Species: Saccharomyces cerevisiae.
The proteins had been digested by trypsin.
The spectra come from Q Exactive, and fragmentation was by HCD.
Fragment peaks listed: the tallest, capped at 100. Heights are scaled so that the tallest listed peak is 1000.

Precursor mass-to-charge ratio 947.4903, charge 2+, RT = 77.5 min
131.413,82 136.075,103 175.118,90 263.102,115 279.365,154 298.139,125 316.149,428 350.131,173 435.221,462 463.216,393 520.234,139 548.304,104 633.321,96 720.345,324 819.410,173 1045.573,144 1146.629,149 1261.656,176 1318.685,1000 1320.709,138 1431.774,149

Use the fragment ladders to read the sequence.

In neutral form, the 2+ precursor at m/z 947.4903 has a mass of 1892.966 Da.

Stepping through the y ions from the C-terminus, beginning from water plus a proton (19.018):
y1 175.118: +156.100 = R
y? 520.234: +345.116 = a gap of unknown composition
y? 720.345: +200.111 = a gap, perhaps L/I + S, or T + V
y? 819.410: +99.065 = V
y? 1045.573: +226.163 = perhaps L/I + L/I
y? 1146.629: +101.056 = T
y? 1318.685: +172.056 = a gap, perhaps D + G
y? 1431.774: +113.089 = L/I
From the final y ion to the full peptide (MH+): 462.20 = a gap of unknown composition

Starting from a proton (1.007), the b series reads from the N-terminus:
b? 316.149: +315.142 = a gap, perhaps E + W
b? 463.216: +147.067 = F
b? 633.321: +170.105 = a gap, perhaps A + V, or G + L/I
b? 1261.656: +628.335 = a gap of unknown composition

Joining the ladders at b 633.321 and y 1318.685: 57.03 = G
Joining the ladders at b 633.321 and y 1146.629: 115.03 = perhaps D
Joining the ladders at b 1261.656 and y 720.345: 87.02 = S
Joining the ladders at b 1261.656 and y 520.234: 113.09 = L/I

What the steps support is [gap 315.142]FLG[gap 115.03]T[gap 226.163]VSL[gap 345.116]R; they leave the rest open. Read L as L or I.

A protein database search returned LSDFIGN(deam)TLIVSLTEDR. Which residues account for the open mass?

315.142 Da is LSD, whose residues add up to 315.143.
115.03 Da is N(deam), whose residues add up to 115.027.
226.163 Da is LI, whose residues add up to 226.168.
345.116 Da is TED, whose residues add up to 345.117.
The whole peptide comes to 1892.973 Da, against 1892.966 measured.

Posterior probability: 0.99
Assignments: y1 at 175.118 | int. DF at 263.102 | b3-H2O at 298.139 | b3 at 316.149 | int. SDF at 350.131 | a4 at 435.221 | b4 at 463.216 | y4 at 520.234 | b6 at 633.321 | y6 at 720.345 | y7 at 819.410 | y9 at 1045.573 | y10 at 1146.629 | b12 at 1261.656 | y12 at 1318.685 | y13 at 1431.774